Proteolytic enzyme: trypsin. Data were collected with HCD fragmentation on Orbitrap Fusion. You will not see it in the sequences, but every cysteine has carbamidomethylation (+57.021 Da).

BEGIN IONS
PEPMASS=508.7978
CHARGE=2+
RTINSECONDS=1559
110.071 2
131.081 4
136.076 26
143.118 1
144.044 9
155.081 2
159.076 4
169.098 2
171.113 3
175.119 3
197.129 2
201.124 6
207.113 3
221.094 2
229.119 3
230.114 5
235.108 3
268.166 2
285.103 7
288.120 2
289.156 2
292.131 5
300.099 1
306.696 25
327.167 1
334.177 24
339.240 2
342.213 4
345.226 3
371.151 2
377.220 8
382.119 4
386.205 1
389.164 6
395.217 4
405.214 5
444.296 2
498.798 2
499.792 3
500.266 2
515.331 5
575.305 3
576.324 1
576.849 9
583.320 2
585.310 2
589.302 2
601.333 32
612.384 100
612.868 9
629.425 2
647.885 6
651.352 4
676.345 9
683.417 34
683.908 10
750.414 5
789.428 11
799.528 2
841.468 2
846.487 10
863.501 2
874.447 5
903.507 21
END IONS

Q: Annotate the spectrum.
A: 175.119 (y1 +R), 345.226 (y3 +VA), 444.296 (y4 +V), 515.331 (y5 +A), 612.384 (y6 +P), 306.696 (y6++), 683.417 (y7 +A), 342.213 (y7++), 846.487 (y8 +Y), 903.507 (y9 +G), 171.113 (b2 +LG), 334.177 (b3 +Y), 405.214 (b4 +A), 143.118 (a2), 377.220 (a4), 499.792 (precursor-H2O++), 169.098 (internal AP), 207.113 (internal YA-CO), 221.094 (internal GY), 235.108 (internal YA), 292.131 (internal GYA), 136.076 (imm Y)

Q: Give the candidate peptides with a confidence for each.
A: LGYAPAVVAR
Conf.: firm
Lower-ranked matches: -
Probable co-eluting peptide: GPLVAQSFAK, charge 2, m/z 509.29; its peaks: 155.081 (b2), 268.166 (b3), 651.352 (y6), 750.414 (y7), 863.501 (y8)